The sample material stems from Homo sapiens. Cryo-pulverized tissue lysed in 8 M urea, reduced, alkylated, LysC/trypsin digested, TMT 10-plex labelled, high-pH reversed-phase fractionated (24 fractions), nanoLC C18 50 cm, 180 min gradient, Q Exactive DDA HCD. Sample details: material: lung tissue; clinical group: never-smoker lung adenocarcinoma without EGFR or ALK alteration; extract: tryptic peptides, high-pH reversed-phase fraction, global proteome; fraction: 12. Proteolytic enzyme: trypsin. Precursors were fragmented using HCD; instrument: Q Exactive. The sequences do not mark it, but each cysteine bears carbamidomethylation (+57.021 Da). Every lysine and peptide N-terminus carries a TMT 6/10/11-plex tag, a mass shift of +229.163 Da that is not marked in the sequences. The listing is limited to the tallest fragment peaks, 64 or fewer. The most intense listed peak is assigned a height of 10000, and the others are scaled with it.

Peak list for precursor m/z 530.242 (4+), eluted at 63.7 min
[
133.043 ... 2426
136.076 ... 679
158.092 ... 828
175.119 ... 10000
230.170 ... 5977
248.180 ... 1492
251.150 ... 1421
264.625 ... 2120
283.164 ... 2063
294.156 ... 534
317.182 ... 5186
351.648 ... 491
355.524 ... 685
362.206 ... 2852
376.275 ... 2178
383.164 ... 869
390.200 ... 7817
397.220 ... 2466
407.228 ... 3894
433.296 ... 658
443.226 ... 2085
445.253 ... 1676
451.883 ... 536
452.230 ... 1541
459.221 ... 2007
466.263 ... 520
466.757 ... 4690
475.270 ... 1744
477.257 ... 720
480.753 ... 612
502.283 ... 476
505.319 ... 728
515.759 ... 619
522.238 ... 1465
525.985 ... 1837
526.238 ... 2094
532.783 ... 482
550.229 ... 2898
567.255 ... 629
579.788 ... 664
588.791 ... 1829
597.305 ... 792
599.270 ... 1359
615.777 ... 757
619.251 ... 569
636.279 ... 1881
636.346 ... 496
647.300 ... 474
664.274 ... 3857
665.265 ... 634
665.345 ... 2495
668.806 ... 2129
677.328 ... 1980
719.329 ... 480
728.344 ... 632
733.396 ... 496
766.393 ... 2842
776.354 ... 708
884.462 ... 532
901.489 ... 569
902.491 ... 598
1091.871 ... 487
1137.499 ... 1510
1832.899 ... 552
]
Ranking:
* CCNTCEDVREAYRR, 99%
Mods: only the fixed ones; Monoisotopic mass: 2116.9404 Da; Share of listed intensity explained: 60%; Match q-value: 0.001; Taxon: Homo sapiens; Order not shown by the fragments: V8-E10, A11-R13
Explained peaks: 133.043 -> imm. C(cam), 136.076 -> imm. Y, 158.092 -> y1-NH3, 175.119 -> y1, 230.170 -> intact tag, 283.164 -> y4++, 317.182 -> y7+++, 355.524 -> y8+++, 362.206 -> a1, 390.200 -> b1, 451.883 -> y10+++, 466.263 -> y7-H2O++, 466.757 -> y7-NH3++, 475.270 -> y7++, 477.257 -> y3-NH3, 522.238 -> a2, 525.985 -> precursor-NH3++++, 526.238 -> precursor-NH3++++ isotope, 532.783 -> y8++, 550.229 -> b2, 588.791 -> y9-NH3++, 597.305 -> y9++, 636.279 -> a3, 664.274 -> b3, 668.806 -> y10-NH3++, 719.329 -> y11-NH3++, 776.354 -> y12-NH3++